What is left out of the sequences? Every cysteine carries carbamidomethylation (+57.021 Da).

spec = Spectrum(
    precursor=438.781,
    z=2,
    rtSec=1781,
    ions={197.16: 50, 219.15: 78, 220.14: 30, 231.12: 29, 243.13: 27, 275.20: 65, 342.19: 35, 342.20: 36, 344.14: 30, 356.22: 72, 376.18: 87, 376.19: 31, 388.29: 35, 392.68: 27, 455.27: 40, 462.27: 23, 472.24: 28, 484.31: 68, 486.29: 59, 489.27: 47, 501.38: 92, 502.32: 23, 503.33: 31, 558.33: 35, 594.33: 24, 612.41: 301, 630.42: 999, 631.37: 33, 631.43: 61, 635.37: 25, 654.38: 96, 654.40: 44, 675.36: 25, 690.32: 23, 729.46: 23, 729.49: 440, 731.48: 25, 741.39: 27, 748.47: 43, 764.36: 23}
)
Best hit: FVELIKK
Certainty: 99%
Backbone bonds with an ion: 5 of 6; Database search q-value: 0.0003; Precursor neutral mass: 875.547 Da
Assignments:
- y2, 275.20
- y3, 388.29
- y4, 501.38
- y5, 630.42
- y6, 729.49
- b3, 376.18
- b4, 489.27
- y5-H2O, 612.41
- a2, 219.15
- int. VEL, 342.20
- int. ELI, 356.22
- int. ELIK, 484.31

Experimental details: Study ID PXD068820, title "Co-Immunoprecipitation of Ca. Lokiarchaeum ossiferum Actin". The material is from Candidatus Lokiarchaeum ossiferum. Conditions of this sample: material: formaldehyde-crosslinked cell lysate; treatment: anti-Lokiactin antibody pull-down; extract: immunoprecipitation, on-bead digest. Protease: trypsin. What were the spectra measured on? timsTOF HT.